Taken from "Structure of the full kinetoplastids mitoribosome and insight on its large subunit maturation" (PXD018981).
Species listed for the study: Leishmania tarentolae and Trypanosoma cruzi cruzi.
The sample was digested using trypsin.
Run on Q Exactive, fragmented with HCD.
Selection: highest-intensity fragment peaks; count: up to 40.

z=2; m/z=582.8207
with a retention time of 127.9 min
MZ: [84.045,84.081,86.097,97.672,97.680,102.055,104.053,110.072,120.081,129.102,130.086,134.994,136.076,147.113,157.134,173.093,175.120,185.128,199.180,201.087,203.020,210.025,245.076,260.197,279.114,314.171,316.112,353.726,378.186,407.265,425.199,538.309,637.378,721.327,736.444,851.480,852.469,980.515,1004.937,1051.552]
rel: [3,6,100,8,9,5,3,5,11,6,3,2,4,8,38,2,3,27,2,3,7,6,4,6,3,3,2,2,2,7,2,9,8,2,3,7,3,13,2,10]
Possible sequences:
#1 LAEDVVMFLK (99%)
Theoretical neutral mass: 1163.6260 Da; Mass error: +0.7 ppm; Share of listed intensity explained: 83%; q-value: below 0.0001; Organism: Leishmania tarentolae; Residues the ladder does not order: none
Marked peaks:
84.045 → imm(E-H2O)
84.081 → imm(K-NH3)
86.097 → imm(L/I)
102.055 → imm(E)
104.053 → imm(M)
120.081 → imm(F)
129.102 → y1-H2O
130.086 → y1-NH3
147.113 → y1
157.134 → a2
173.093 → int. AE-CO
185.128 → b2
201.087 → int. AE
245.076 → int. ED
260.197 → y2
314.171 → b3
316.112 → int. AED
378.186 → int. VMF
407.265 → y3
538.309 → y4
637.378 → y5
736.444 → y6
851.480 → y7
980.515 → y8
1051.552 → y9